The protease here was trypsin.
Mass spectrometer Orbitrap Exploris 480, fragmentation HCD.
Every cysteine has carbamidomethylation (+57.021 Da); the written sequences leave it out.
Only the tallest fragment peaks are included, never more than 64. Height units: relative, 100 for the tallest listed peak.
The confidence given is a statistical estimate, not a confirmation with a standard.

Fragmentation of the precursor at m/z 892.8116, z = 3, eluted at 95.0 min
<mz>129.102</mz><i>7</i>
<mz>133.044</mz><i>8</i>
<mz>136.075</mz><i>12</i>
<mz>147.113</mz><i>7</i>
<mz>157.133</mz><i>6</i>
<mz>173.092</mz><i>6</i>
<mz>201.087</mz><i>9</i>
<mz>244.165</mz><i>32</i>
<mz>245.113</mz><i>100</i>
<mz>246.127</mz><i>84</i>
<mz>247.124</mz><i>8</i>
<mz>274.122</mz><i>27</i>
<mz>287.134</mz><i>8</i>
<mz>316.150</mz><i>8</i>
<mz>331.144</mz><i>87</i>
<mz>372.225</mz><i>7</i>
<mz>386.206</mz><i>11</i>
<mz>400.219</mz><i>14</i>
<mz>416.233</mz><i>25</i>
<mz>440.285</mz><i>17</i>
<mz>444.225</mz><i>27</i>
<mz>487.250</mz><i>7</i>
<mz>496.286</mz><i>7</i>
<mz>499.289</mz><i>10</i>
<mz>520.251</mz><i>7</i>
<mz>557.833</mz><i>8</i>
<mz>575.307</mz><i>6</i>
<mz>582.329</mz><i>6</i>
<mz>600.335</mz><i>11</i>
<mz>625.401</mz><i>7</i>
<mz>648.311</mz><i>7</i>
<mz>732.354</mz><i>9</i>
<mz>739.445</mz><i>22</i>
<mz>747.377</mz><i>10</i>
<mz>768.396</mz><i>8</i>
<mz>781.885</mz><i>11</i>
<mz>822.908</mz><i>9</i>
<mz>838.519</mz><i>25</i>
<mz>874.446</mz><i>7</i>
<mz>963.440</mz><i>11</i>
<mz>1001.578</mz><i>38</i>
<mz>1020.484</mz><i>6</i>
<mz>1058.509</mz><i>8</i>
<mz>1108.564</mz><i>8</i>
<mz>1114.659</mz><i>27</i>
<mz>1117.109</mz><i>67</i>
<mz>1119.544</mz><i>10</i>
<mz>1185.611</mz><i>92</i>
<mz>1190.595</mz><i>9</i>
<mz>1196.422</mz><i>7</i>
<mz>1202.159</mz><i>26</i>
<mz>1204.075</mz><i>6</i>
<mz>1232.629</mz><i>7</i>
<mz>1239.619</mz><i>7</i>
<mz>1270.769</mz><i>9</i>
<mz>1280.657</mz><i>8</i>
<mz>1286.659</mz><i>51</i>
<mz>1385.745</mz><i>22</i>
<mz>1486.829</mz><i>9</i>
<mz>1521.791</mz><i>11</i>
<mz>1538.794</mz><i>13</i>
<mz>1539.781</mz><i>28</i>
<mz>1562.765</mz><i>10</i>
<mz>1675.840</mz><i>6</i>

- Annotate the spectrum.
  331.14,b3
246.13,a2
1117.11,y21 2+
1001.58,y9
244.17,y2
274.12,b2
1114.66,y10
444.23,b4
1202.16,y23 2+
416.23,a4
838.52,y8
739.45,y7
440.29,y4
136.08,Y immonium
781.89,b15 2+
1562.77,b15
1270.77,y12
1486.83,y14
732.35,b14 2+
1190.60,b11
133.04,a1
557.83,y10 2+
316.15,internal VTD
625.40,y6
520.25,internal PGDHI
648.31,internal PGDHIQ
147.11,y1
129.10,y1-H2O
1675.84,b16

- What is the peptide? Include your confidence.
  CIGLPGDHIQVTDGVLYVNGKPVPK
Conf.: very strong, 99%
Probable co-eluting peptide: AISGAVTPDEGVITLEGR (2+, m/z 892.97): b5 400.22, b6 499.29, b7 600.34, y11 1185.61, y12 1286.66